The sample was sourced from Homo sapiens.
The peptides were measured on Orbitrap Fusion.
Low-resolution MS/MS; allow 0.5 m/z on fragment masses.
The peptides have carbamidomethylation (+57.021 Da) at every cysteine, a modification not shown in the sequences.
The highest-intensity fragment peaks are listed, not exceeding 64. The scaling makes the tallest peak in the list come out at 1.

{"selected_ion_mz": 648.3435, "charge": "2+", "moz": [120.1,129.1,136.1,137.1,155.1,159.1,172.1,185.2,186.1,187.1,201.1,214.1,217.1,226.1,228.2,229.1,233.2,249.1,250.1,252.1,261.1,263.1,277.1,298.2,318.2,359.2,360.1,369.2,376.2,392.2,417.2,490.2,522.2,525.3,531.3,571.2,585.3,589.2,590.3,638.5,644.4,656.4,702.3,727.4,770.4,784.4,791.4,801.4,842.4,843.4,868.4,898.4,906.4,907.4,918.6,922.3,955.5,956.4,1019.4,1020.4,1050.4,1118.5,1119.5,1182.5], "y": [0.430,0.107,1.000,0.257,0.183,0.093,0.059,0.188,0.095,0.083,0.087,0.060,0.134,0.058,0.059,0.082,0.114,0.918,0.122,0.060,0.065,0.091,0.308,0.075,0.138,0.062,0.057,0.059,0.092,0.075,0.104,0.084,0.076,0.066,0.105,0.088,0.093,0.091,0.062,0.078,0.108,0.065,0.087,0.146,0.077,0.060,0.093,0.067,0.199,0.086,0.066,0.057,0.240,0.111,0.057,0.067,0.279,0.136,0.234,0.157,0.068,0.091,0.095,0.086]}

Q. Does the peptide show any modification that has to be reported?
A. Yes, the peptide is modified: oxidation on M5 and a heavy SILAC label on K10.

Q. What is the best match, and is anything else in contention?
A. IYLDM[Oxidation]LNVYK[Label:13C(6)15N(2)]
Probability: 0.99

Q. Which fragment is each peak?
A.
- imm. Y, 136.1
- y1, 155.1
- a2, 249.1
- b2, 277.1
- y2, 318.2
- y3, 417.2
- y4, 531.3
- y5, 644.4
- y6, 791.4
- y7, 906.4
- y7 isotope, 907.4
- y8, 1019.4
- y8 isotope, 1020.4
- y9, 1182.5

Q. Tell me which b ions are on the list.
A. b2.

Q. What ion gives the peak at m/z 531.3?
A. m/z 531.3 = y4; the last 4 residues (NVYK), charge 1+.

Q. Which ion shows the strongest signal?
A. What appears at m/z 136.1 is imm. Y, namely the immonium ion of tyrosine.

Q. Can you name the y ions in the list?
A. y1, y2, y3, y4, y5, y6, y7, y8 and y9.